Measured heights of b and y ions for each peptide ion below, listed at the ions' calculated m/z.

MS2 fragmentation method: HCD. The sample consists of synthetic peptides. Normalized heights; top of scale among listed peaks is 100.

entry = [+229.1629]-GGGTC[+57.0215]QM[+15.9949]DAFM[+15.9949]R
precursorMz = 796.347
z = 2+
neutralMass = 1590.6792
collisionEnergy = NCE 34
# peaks
175.119(57) (y1)
287.192(19) (b1)
344.213(10) (b2)
401.235(10) (b3)
469.223(11) (y3)
502.282(27) (b4)
540.260(100) (y4)
655.287(6) (y5)
662.313(24) (b5)
790.372(35) (b6)
937.407(6) (b7)
1052.434(43) (b8)
1123.471(13) (b9)
1270.539(5) (b10)

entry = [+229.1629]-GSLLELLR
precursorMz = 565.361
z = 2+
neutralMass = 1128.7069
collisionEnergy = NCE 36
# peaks
175.119(64) (y1)
287.192(5) (b1)
288.203(4) (y2)
374.224(7) (b2)
401.287(26) (y3)
487.308(23) (b3)
530.330(4) (y4)
600.392(30) (b4)
643.414(5) (y5)
729.434(100) (b5)
756.498(5) (y6)
842.518(50) (b6)
843.530(20) (y7)
955.603(17) (b7)

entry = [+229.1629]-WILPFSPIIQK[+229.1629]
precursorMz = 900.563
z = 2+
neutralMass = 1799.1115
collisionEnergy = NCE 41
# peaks
376.276(24) (y1)
416.250(100) (b1)
504.334(28) (y2)
529.334(72) (b2)
617.418(25) (y3)
642.418(40) (b3)
730.502(3) (y4)
739.470(2) (b4)
827.555(27) (y5)
886.539(4) (b5)
914.587(10) (y6)
973.571(5) (b6)
1061.656(3) (y7)
1158.708(18) (y8)
1183.708(1) (b8)
1271.792(3) (y9)
1384.877(1) (y10)

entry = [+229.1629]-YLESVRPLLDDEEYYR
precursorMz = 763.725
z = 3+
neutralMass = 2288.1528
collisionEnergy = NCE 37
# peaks
175.119(87) (y1)
338.182(7) (y2)
393.234(27) (b1)
489.285(59) (b6(2+))
501.246(41) (y3)
506.318(23) (b2)
594.353(8) (b8(2+))
630.288(25) (y4)
635.360(49) (b3)
650.895(10) (b9(2+))
656.806(8) (y10(2+))
708.408(68) (b10(2+))
722.392(48) (b4)
759.331(75) (y5)
765.922(100) (b11(2+))
821.461(21) (b5)
827.907(31) (y13(2+))
830.443(30) (b12(2+))
874.358(63) (y6)
892.429(12) (y14(2+))
894.964(74) (b13(2+))
948.971(24) (y15(2+))
976.496(30) (b14(2+))
989.385(29) (y7)
1058.028(24) (b15(2+))
1102.469(29) (y8)
1215.553(16) (y9)
1312.606(71) (y10)

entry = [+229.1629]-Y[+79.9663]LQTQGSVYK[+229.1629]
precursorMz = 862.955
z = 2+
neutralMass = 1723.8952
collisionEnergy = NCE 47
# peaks
376.276(48) (y1)
473.200(100) (b1)
539.339(32) (y2)
586.284(28) (b2)
638.407(7) (y3)
714.343(23) (b3)
725.440(4) (y4)
782.461(7) (y5)
815.390(4) (b4)
910.520(2) (y6)
943.449(3) (b5)
1000.470(2) (b6)
1011.567(2) (y7)
1087.502(1) (b7)

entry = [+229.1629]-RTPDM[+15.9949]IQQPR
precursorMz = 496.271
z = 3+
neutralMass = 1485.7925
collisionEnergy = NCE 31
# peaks
175.119(5) (y1)
193.639(2) (b1(2+))
244.163(6) (b2(2+))
264.648(1) (y4(2+))
272.172(8) (y2)
350.203(100) (b4(2+))
400.230(7) (y3)
423.721(5) (b5(2+))
480.263(4) (b6(2+))
528.289(19) (y4)
544.292(9) (b7(2+))
608.321(14) (b8(2+))
641.373(10) (y5)
656.848(2) (b9(2+))
699.399(2) (b4)
788.408(18) (y6)
1000.488(2) (y8)

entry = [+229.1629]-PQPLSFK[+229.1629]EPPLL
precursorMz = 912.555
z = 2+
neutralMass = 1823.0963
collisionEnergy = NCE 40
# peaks
245.186(10) (y2)
327.223(6) (b1)
342.239(35) (y3)
439.292(88) (y4)
455.282(100) (b2)
552.334(6) (b3)
628.892(17) (b7(2+))
665.418(21) (b4)
693.413(28) (b8(2+))
741.940(12) (b9(2+))
752.450(21) (b5)
790.466(1) (b10(2+))
899.519(12) (b6)
925.592(2) (y6)
1072.660(5) (y7)
1159.692(2) (y8)
1256.777(3) (b7)
1369.829(2) (y10)
1385.819(2) (b8)

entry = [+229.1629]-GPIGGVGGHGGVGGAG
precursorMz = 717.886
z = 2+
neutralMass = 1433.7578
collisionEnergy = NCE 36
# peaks
147.076(2) (y2)
204.098(1) (y3)
261.119(4) (y4)
287.192(7) (b1)
360.188(1) (y5)
384.244(3) (b2)
417.209(1) (y6)
474.231(3) (y7)
481.274(32) (b9(2+))
497.328(7) (b3)
509.785(56) (b10(2+))
538.296(100) (b11(2+))
554.350(5) (b4)
587.830(21) (b12(2+))
611.290(4) (y8)
611.371(9) (b5)
616.341(19) (b13(2+))
644.852(20) (b14(2+))
668.311(1) (y9)
680.370(5) (b15(2+))
710.440(12) (b6)
725.333(2) (y10)
767.461(12) (b7)
824.483(35) (b8)
938.444(2) (y13)
961.542(6) (b9)
1018.563(2) (b10)
1075.585(1) (b11)

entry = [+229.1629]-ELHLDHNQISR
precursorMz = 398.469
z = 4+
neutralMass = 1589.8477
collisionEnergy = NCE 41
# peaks
175.119(36) (y1)
252.137(1) (y6(3+))
262.151(68) (y2)
305.182(18) (b3(2+))
359.213(100) (b1)
361.724(2) (b4(2+))
363.528(3) (b7(3+))
375.235(23) (y3)
377.701(2) (y6(2+))
419.237(20) (b5(2+))
435.215(1) (y7(2+))
472.297(72) (b2)
487.766(4) (b6(2+))
503.294(8) (y4)
544.788(1) (b7(2+))
609.356(31) (b3)
617.337(9) (y5)
722.440(5) (b4)
754.395(2) (y6)
837.467(15) (b5)